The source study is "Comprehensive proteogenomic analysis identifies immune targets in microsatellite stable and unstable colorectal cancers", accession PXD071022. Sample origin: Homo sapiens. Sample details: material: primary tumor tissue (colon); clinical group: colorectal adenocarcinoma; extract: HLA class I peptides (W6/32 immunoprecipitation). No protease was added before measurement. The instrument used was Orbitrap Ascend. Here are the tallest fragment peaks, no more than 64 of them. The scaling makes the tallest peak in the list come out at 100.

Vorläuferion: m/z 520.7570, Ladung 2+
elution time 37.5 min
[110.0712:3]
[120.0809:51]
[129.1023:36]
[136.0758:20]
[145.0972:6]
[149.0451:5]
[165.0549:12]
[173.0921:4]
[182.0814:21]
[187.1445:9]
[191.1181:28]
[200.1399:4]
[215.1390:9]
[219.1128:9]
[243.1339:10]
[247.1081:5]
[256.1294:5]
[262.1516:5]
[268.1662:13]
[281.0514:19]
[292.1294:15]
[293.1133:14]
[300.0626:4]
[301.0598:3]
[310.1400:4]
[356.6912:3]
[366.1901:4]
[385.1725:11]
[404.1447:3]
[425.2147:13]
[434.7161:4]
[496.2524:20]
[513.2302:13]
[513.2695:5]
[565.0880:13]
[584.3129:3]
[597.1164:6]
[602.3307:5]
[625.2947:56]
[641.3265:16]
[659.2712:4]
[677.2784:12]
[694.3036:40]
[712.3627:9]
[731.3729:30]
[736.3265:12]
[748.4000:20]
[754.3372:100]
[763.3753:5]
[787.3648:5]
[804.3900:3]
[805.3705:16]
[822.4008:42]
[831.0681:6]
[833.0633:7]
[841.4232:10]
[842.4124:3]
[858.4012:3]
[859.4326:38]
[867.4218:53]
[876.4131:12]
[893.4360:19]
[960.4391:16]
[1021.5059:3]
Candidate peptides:
- FAKPGTEQY [secure]
Molecular formula: C48H69N11O15 | Calculated monoisotopic mass: 1039.4975 Da | Bonds covered: 6 of 8 | Neutral mass: 1039.499 Da
Annotated peaks: 182.0814 y1 +Y, 310.1400 y2 +Q, 694.3036 y6, 822.4008 y7 +K, 893.4360 y8 +A, 219.1128 b2 +FA, 602.3307 b6, 731.3729 b7 +E, 366.1901 b7^2, 859.4326 b8 +Q, 292.1294 y2-H2O, 293.1133 y2-NH3, 677.2784 y6-NH3, 804.3900 y7-H2O, 805.3705 y7-NH3, 876.4131 y8-NH3, 841.4232 b8-H2O, 842.4124 b8-NH3, 191.1181 a2, 200.1399 int. AK, 256.1294 int. PGT, 385.1725 int. PGTE, 513.2302 int. PGTEQ, 120.0809 imm(F), 136.0758 imm(Y)
Further peaks fit a co-eluting peptide: ATIEEAYSR (2+), giving 173.0921 b2, 262.1516 y2, 425.2147 y3, 496.2524 y4, 625.2947 y5, 754.3372 y6, 867.4218 y7